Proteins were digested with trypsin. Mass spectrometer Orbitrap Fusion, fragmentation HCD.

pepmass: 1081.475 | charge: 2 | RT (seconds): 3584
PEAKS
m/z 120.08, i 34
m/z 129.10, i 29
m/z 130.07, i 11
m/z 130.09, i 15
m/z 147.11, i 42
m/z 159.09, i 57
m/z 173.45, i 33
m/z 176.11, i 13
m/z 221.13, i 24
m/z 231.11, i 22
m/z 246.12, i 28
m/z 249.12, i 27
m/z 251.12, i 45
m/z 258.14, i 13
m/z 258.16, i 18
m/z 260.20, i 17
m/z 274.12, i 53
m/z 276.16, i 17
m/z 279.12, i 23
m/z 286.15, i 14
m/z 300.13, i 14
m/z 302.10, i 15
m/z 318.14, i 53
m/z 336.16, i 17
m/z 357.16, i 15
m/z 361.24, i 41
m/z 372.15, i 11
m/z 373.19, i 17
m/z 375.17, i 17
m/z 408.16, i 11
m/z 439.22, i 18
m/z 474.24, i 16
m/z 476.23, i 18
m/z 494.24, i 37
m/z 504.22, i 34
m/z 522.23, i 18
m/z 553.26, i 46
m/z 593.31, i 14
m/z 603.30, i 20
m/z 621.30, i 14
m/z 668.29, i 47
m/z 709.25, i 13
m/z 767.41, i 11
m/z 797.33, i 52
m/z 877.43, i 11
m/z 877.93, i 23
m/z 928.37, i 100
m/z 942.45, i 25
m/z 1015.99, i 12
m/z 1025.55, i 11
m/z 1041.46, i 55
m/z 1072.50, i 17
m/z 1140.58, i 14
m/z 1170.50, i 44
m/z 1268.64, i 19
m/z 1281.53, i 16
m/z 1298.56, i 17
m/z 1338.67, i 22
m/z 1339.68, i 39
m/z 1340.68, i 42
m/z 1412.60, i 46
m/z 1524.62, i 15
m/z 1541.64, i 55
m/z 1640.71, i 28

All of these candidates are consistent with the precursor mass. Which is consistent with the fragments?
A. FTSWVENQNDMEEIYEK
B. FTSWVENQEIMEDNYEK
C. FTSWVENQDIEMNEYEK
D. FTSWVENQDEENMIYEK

B - FTSWVENQEIMEDNYEK. Tally of matched b and y ions: 12 for A, 17 for B, 12 for C and 12 for D.

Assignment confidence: 0.99
Assigned peaks: F immonium (120.08); y1-18 (129.10); y1-17 (130.09); y1 (147.11); W immonium (159.09); a2 (221.13); b2-18 (231.11); internal SW-28 (246.12); b2 (249.12); y2-18 (258.14); internal WV-28 (258.16); internal SW (274.12); y2 (276.16); internal WV (286.15); b3-18 (318.14); b3 (336.16); internal TSW-18 (357.16); internal ENQ (372.15); internal SWV (373.19); internal TSW (375.17); y3 (439.22); internal TSWV (474.24); a4 (494.24); b4-18 (504.22); b4 (522.23); y4 (553.26); a5 (593.31); b5-18 (603.30); b5 (621.30); y5 (668.29); y6 (797.33); y7 (928.37); y8 (1041.46); y9 (1170.50); y10-17 (1281.53); y10 (1298.56); y11 (1412.60); y12-17 (1524.62); y12 (1541.64); y13 (1640.71)
Apparently also in the isolation window: MFEGDEIAQDEKC[Carbamidomethyl]FVTIK (2+, m/z 1080.50): y2 (260.20); b2 (279.12); y3 (361.24); b3 (408.16); b6 (709.25); y6 (767.41); y11 (1338.67)